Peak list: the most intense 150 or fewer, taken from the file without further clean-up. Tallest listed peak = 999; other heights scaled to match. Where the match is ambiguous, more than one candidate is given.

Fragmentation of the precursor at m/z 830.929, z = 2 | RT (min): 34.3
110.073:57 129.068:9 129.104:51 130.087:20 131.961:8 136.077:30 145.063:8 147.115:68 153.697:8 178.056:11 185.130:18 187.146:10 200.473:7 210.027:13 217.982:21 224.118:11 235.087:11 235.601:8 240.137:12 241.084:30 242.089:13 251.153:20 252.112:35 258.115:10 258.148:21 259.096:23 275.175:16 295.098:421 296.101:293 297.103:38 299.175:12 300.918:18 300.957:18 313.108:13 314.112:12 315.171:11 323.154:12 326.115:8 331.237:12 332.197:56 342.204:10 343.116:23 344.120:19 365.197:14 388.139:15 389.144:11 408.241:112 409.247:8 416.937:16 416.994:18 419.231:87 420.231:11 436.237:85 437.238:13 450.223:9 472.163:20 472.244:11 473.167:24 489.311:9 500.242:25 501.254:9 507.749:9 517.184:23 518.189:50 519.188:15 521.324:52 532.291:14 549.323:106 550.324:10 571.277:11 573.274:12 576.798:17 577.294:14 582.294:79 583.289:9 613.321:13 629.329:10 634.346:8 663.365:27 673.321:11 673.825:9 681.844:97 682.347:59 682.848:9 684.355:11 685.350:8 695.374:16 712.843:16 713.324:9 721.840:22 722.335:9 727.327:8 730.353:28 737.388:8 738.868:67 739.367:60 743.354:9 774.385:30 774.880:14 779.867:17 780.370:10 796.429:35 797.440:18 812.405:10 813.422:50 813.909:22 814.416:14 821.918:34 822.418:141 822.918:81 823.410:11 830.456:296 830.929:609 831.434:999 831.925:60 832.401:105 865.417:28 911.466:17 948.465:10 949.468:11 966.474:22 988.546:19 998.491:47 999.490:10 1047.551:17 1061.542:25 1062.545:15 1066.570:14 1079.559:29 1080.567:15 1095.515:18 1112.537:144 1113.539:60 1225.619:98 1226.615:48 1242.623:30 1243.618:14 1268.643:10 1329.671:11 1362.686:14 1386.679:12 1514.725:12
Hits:
- LANHLNSDTIYSGQK | 99%
Mods: none | Molecular formula: C71H113N21O25 | Calculated monoisotopic mass: 1659.8216 Da | Matched intensity: 63% | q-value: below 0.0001 | Precursor neutral mass: 1659.843 Da | Residues the ladder does not order: S7-D8
Annotated peaks: 147.115 is y1 | 275.175 is y2 | 332.197 is y3 | 419.231 is y4 | 582.294 is y5 | 695.374 is y6 | 796.429 is y7 | 998.491 is y9 | 1112.537 is y10 | 1225.619 is y11 | 1362.686 is y12 | 681.844 is y12++ | 738.868 is y13++ | 774.385 is y14++ | 185.130 is b2 | 299.175 is b3 | 436.237 is b4 | 549.323 is b5 | 663.365 is b6 | 966.474 is b9 | 1079.559 is b10 | 1242.623 is b11 | 1386.679 is b13 | 129.104 is y1-H2O | 130.087 is y1-NH3 | 258.148 is y2-NH3 | 315.171 is y3-NH3 | 1095.515 is y10-NH3 | 730.353 is y13-NH3++ | 532.291 is b5-NH3 | 948.465 is b9-H2O | 1061.542 is b10-H2O | 408.241 is a4 | 521.324 is a5 | 821.918 is precursor-H2O++ | 822.418 is precursor-NH3++ | 830.929 is precursor++ | 145.063 is int(SG) | 224.118 is int(NH-CO) | 251.153 is int(HL) | 252.112 is int(NH) | 365.197 is int(NHL) | 110.073 is imm H | 136.077 is imm Y | 409.247 is a4 isotope | 420.231 is y4 isotope | 437.238 is b4 isotope | 550.324 is b5 isotope | 682.347 is y12++ isotope | 682.848 is y12++ 2nd isotope | 739.367 is y13++ isotope | 774.880 is y14++ isotope | 822.918 is precursor-NH3++ isotope | 831.434 is precursor++ isotope | 949.468 is b9-H2O isotope | 999.490 is y9 isotope | 1062.545 is b10-H2O isotope | 1080.567 is b10 isotope | 1113.539 is y10 isotope | 1226.615 is y11 isotope | 1243.618 is b11 isotope

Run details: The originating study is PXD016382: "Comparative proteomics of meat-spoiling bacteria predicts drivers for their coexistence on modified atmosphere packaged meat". Recorded for this sample: material: bacterial cells; medium: meat simulation medium; time: exponential growth phase. Digestion protease: trypsin. MS instrument: Q Exactive HF-X | fragmentation: HCD.